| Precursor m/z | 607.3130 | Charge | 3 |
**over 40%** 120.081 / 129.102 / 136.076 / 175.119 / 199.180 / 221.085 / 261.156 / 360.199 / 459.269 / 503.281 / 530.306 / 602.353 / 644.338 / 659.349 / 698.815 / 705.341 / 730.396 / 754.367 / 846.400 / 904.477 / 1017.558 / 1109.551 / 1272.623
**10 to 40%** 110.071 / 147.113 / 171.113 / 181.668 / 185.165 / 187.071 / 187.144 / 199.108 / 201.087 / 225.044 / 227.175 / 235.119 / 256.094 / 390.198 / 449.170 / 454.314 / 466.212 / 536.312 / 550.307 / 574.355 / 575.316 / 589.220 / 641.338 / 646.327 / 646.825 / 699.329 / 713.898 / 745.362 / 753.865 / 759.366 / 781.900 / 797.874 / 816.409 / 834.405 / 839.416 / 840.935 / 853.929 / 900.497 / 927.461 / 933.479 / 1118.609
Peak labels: y12++ (705.341), a2 (199.180), b5-H2O (530.306), y1-H2O (129.102), y6 (602.353), Y immonium (136.076), y10 (1109.551), y13++ M+1 (754.367), y5 (503.281), y3 (261.156), y11 (1272.623), y4 (390.198), b2 (227.175), H immonium (110.071), y13-NH3++ (745.362), y13++ (753.865), y1 (147.113), b8 (927.461), y15++ (853.929)
Sequences that fit:
#1 ILSPHYSEYQVLEGGK: 0.99
Modified residues: none | Calculated monoisotopic mass: 1818.9152 Da | Error: +1.1 ppm | Intensity explained: 34% | Source protein: Conserved protein (Rv3718c, I6XI16) | Species: Mycobacterium tuberculosis | Observed mass: 1818.917 Da
Likely interfering peptide: RVVVSKDDTVIVDGGGTAEAVANR [z=4] - y1 (175.119), y3 (360.199), b4 (454.314), y4 (459.269), y6 (659.349)

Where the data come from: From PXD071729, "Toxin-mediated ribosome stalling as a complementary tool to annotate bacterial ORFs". Sample: Mycobacterium tuberculosis H37Rv. The enzyme used for digestion was trypsin. The instrument used was Orbitrap Eclipse.